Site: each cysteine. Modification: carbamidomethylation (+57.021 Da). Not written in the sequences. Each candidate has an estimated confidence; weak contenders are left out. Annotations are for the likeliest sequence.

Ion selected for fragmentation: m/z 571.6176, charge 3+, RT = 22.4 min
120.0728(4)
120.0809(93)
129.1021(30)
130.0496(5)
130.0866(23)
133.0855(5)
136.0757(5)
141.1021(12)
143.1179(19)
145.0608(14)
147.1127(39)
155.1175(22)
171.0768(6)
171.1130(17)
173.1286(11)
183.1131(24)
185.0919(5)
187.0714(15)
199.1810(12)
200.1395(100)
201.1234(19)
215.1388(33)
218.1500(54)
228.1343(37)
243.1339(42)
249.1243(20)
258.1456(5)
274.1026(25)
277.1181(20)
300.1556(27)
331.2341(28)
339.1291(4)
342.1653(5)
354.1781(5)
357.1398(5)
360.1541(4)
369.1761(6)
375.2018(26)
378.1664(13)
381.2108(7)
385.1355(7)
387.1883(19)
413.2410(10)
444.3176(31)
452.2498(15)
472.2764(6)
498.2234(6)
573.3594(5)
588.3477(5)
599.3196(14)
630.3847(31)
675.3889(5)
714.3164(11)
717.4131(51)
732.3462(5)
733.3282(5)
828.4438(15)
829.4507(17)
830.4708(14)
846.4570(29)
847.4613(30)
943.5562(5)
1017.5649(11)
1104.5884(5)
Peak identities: imm. F 120.0809 | y1-H2O 129.1021 | y1-NH3 130.0866 | y1 147.1127 | a2 215.1388 | b2 243.1339 | int. EIG 300.1556 | y3 381.2108 | b4 413.2410 | y4 452.2498 | y5 599.3196
Suggested sequence: IEIGLEEDNTFASFK (prob. 90%)
PTMs: none | Precursor mass error: +0.3 ppm | Intensity explained: 28% | Cleavages seen: 6 of 14 | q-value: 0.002 | Observed mass: 1711.831 Da

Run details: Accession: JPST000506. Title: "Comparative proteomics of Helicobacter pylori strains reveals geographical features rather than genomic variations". The sample: organism: Helicobacter pylori. Digestion protease: trypsin.